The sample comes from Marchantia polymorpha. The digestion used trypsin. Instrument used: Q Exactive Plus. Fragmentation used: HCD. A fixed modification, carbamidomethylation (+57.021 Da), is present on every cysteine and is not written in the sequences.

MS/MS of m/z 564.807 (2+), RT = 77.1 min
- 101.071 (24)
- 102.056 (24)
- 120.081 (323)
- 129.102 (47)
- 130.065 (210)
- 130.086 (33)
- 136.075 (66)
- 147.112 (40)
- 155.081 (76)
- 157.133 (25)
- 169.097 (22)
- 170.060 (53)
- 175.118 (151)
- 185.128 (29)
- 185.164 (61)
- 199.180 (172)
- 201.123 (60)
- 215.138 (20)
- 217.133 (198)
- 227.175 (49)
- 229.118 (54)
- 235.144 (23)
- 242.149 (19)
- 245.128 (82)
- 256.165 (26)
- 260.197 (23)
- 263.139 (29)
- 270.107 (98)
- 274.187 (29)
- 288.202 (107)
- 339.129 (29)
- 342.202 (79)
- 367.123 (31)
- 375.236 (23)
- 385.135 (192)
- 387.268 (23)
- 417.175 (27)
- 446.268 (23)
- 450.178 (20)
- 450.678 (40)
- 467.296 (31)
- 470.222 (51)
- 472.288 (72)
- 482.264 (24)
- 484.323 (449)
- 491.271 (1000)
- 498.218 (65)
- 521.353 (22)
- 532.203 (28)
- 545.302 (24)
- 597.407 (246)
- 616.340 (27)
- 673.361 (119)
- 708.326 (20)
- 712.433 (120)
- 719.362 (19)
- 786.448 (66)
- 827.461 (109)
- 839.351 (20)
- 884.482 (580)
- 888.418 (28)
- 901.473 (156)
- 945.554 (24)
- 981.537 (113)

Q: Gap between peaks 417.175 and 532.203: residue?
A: Spacing 115.028 -> aspartate (D), residue mass 115.027.

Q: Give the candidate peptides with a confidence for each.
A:
- FPGDDIPIVR	99%

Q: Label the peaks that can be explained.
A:
m/z 175.118: y1
m/z 274.187: y2
m/z 387.268: y3
m/z 484.323: y4
m/z 597.407: y5
m/z 712.433: y6
m/z 827.461: y7
m/z 884.482: y8
m/z 981.537: y9
m/z 491.271: y9^2+
m/z 245.128: b2
m/z 417.175: b4
m/z 532.203: b5
m/z 467.296: y4-NH3
m/z 482.264: y9-H2O^2+
m/z 217.133: a2
m/z 155.081: PG internal
m/z 201.123: DI-CO internal
m/z 229.118: DI internal
m/z 270.107: PGD internal
m/z 385.135: PGDD internal
m/z 498.218: PGDDI internal
m/z 120.081: imm. F

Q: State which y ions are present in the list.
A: y1, y2, y3, y4, y5, y6, y7, y8 and y9.

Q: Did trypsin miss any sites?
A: There are none.

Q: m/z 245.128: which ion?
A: That's b2 at m/z 245.128, in other words the first 2 residues (FP), charge 1+.

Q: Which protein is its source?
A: Elongation factor Tu (Mp_1g14750, A0AAF6AQ83), residues 220 to 229 (not unique: other genes encoding it, 1).